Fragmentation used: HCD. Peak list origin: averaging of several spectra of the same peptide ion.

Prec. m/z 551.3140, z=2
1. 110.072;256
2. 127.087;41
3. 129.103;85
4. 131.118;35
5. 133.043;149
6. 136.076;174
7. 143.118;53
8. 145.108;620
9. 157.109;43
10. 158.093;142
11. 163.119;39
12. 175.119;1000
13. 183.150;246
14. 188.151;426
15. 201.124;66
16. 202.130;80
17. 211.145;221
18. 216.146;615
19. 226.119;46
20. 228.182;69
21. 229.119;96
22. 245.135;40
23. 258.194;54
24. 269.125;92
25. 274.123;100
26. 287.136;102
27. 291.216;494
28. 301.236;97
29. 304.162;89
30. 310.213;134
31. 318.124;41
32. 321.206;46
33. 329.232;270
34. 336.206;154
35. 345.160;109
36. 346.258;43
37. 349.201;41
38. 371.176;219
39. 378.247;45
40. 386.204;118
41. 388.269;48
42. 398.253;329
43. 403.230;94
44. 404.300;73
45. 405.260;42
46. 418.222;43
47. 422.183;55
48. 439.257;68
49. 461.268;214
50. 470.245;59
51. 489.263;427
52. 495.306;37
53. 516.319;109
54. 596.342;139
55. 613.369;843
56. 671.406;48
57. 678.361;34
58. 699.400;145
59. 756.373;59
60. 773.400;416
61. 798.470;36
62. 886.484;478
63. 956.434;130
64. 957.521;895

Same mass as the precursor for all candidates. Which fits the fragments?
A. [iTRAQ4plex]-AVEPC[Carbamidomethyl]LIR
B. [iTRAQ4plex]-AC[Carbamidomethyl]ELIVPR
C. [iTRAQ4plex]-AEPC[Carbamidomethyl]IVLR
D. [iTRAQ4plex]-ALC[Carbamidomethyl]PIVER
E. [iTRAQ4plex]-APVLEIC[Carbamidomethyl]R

D.

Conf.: almost certain, 99%
Fragment assignments: y1 at 175.119, y5 at 613.369, whole tag at 145.108, b1 at 216.146, y7 at 886.484, b3 at 489.263, a1 at 188.151, y6 at 773.400, b2 at 329.232, internal-PI-CO at 183.150, internal-PI at 211.145, internal-LC[Carbamidomethyl]P at 371.176, a3 at 461.268, Imm-C(cam) at 133.043, b5 at 699.400, y1-NH3 at 158.093, y5-NH3 at 596.342, internal-PIV at 310.213, y3-NH3 at 386.204, y4 at 516.319, y2-NH3 at 287.136, internal-LC[Carbamidomethyl] at 274.123, a2 at 301.236, internal-VE at 229.119, y3 at 403.230, y2 at 304.162, internal-PIVE at 439.257, internal-VE-CO at 201.124, internal-C[Carbamidomethyl]PIV at 470.245, y6-NH3 at 756.373, a5 at 671.406, y1-H2O at 157.109, b6 at 798.470